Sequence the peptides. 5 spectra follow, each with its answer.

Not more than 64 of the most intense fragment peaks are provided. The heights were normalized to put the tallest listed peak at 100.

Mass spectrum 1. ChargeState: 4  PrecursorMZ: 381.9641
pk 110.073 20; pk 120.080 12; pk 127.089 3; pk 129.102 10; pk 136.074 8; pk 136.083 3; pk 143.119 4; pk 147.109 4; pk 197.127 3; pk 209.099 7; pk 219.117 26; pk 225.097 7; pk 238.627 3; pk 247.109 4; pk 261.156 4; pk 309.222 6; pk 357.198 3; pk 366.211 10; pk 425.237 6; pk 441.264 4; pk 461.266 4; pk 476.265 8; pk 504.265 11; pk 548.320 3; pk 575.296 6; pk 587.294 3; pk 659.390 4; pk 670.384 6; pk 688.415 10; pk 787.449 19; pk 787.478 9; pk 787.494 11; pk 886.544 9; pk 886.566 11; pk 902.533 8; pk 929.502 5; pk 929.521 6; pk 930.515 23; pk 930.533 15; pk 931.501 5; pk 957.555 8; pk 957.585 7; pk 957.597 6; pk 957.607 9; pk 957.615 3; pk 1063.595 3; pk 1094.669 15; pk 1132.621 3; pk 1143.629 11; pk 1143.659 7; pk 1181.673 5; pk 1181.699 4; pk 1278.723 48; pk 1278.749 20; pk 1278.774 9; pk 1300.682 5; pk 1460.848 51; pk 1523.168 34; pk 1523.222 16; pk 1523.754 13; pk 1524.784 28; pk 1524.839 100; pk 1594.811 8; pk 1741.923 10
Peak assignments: Imm-H (110.073); y1-H2O+ (129.102); y1+ (147.109); a2+ (219.117); b2+ (247.109); y3+ (261.156); y5+ (461.266); b6-CH4SO+ (575.296); y7+ (688.415); y8+ (787.478); y9+ (886.544); y10+ (957.585); y12+ (1181.673); y13+ (1278.723); p+ (1524.839)
Best hit: M(ox)VPSHAVVARTVGGK
Match confidence: confident, 98%
Lower-ranked matches: none in contention
Explained intensity: 35%
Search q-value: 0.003
Neutral mass: 1523.827 Da
Residues whose order the peaks leave open: M1-V2, S4-H5, A9-R10, T11-V12

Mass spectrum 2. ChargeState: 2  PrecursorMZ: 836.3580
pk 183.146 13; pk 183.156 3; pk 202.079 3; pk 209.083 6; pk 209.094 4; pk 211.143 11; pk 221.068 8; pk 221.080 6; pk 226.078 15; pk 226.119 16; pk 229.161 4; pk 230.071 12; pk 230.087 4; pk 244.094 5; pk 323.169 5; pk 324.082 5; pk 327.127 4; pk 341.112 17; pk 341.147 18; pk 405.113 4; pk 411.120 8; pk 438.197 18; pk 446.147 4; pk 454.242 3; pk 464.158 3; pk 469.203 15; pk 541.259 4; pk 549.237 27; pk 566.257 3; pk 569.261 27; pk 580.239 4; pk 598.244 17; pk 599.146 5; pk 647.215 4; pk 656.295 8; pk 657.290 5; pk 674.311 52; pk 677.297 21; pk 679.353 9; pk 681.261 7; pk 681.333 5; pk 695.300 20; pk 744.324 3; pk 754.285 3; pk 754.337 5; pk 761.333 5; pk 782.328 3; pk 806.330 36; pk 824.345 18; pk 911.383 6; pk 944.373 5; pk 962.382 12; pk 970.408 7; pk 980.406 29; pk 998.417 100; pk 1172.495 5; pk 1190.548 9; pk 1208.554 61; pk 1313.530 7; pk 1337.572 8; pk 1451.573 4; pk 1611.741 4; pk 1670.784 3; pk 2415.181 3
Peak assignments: PI-CO internal (183.146); b2-H2O+ (209.094); PI internal (211.143); y2+ (221.080); PQ internal (226.119); QD internal (244.094); PPQ internal (323.169); PQD internal (341.147); PPQD internal (438.197); y4-H2O+ (446.147); y4+ (464.158); PQDQ internal (469.203); b5-H2O+ (549.237); PPQDQ internal (566.257); PIEND internal (569.261); PQDQE internal (598.244); y6-H2O+ (656.295); y6-NH3+ (657.290); y6+ (674.311); b6-H2O+ (677.297); b6+ (695.300); y7-NH3+ (744.324); y7+ (761.333); b7-H2O+ (806.330); b7+ (824.345); b8+ (911.383); a9+ (970.408); b9-H2O+ (980.406); b9+ (998.417); b11-H2O+ (1190.548); b11+ (1208.554); b12+ (1337.572); b13+ (1451.573)
Best hit: EPPQDQESSPIENDS
Match confidence: confident, 99%
Lower-ranked matches: none in contention
Explained intensity: 76%
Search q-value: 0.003
Neutral mass: 1670.701 Da
Residues whose order the peaks leave open: E1-Q6, P10-I11, D14-S15

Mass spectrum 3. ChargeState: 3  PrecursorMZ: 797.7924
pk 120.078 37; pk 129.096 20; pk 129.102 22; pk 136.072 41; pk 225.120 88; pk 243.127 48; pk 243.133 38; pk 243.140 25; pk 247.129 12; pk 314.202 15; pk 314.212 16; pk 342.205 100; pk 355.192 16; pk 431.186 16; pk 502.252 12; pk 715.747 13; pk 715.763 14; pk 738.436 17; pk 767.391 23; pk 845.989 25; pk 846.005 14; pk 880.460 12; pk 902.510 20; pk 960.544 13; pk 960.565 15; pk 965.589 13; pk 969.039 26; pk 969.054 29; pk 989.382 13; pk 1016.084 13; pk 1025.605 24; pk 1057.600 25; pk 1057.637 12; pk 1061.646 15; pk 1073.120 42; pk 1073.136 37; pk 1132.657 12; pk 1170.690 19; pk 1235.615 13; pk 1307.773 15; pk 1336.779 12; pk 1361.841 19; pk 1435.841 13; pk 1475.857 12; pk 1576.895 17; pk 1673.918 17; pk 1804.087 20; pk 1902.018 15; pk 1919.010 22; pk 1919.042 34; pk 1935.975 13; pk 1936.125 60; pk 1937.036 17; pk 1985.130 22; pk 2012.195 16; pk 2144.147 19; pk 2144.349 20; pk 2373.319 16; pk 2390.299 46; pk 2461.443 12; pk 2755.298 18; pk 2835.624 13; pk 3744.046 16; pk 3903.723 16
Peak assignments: Imm-F (120.078); b2-H2O+ (225.120); b2+ (243.133); y2+ (247.129); a3+ (314.212); b3+ (342.205); PEKFQH internal (767.391); y16-NH3++ (960.544); b16++ (965.589); y16++ (969.039); b17++ (1016.084); y17++ (1025.605); y9+ (1057.600); b18++ (1073.120); y10+ (1170.690); y11+ (1307.773); y12+ (1435.841); y16-H2O+ (1919.042); y16+ (1937.036)
Best hit: (ac)-SLVIPEKFQHILRVLNTNID
Match confidence: confident, 99%
Lower-ranked matches: none in contention
Explained intensity: 39%
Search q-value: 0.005
Neutral mass: 2390.355 Da
Residues whose order the peaks leave open: S1-L2, P5-F8, L12-N16, I19-D20

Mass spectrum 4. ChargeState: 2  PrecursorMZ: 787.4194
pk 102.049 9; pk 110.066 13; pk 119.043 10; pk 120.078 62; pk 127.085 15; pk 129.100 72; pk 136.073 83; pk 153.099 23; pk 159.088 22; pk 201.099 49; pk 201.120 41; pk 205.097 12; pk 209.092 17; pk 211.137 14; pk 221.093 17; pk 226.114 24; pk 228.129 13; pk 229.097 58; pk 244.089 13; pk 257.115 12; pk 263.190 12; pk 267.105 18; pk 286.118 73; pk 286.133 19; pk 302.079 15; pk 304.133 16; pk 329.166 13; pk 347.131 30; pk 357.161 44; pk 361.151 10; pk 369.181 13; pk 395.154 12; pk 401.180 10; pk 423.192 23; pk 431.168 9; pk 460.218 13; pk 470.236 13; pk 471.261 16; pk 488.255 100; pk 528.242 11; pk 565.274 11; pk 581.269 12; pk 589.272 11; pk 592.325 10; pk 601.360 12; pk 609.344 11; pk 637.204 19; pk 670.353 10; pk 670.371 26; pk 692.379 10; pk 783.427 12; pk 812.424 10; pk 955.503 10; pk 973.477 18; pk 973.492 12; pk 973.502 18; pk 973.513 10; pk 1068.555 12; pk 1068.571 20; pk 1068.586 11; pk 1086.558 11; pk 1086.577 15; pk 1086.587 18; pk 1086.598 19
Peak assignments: b3-H2O+ (286.118); b3+ (304.133); PMGA internal (357.161); b4+ (401.180); LM(ox)QA internal (460.218); PLLM(ox) internal (471.261); y5+ (488.255); b6-H2O+ (609.344); PLLM(ox)QA internal (670.371); y8-NH3+ (783.427); b9+ (973.492); b10-H2O+ (1068.555); b10+ (1086.577)
Best hit: MATPLLM(ox)QALPMGAL
Match confidence: fairly confident, 90%
Lower-ranked matches: none in contention
Explained intensity: 26%
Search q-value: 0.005
Neutral mass: 1572.824 Da
Residues whose order the peaks leave open: M1-T3, L5-A9, P11-L15

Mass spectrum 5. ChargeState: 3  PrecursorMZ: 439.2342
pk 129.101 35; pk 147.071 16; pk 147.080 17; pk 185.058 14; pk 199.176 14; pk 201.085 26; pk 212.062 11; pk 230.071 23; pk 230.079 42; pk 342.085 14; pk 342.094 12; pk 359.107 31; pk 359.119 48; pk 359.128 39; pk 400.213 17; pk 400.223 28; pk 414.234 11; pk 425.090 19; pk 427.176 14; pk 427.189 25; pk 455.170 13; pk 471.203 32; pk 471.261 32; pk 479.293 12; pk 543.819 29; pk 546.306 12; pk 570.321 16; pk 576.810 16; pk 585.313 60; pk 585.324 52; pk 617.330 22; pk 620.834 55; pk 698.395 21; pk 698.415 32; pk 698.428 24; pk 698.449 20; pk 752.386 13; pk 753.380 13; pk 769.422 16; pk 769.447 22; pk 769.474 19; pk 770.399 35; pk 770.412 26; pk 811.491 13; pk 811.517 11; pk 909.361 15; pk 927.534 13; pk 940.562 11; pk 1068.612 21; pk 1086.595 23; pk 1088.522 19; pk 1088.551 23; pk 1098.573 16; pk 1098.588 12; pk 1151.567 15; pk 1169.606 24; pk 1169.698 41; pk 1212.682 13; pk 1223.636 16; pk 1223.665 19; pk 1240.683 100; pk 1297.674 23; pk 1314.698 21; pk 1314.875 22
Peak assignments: y2+ (147.080); AE internal (201.085); b2-H2O+ (212.062); b2+ (230.079); b3-NH3+ (342.094); b3+ (359.119); AKAE internal (400.223); y9-NH3++ (414.234); b4-NH3+ (455.170); y10++ (479.293); y11++ (543.819); y6+ (546.306); b11-NH3++ (576.810); b11++ (585.313); y7+ (617.330); b12++ (620.834); y8-H2O+ (698.395); b7-H2O+ (752.386); b7-NH3+ (753.380); b7+ (770.399); y10-NH3+ (940.562); y11-H2O+ (1068.612); y11+ (1086.595); b10+ (1098.573); b11-H2O+ (1151.567); b11+ (1169.606); a12+ (1212.682); b12-NH3+ (1223.636); b12+ (1240.683)
Best hit: DNEIKVAKAEAAG
Match confidence: fairly confident, 90%
Lower-ranked matches: none in contention
Explained intensity: 48%
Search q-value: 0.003
Neutral mass: 1314.681 Da
Residues whose order the peaks leave open: D1-N2, I4-V6, K8-E10

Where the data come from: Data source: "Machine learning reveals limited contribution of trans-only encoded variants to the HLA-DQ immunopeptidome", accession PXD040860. The biological source of the sample is Homo sapiens. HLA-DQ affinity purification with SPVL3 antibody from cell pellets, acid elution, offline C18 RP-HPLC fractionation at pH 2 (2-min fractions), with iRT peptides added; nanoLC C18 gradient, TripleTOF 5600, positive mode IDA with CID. The experiment did not involve protease digestion of the sample. Measurements were performed with TripleTOF 5600 as the instrument.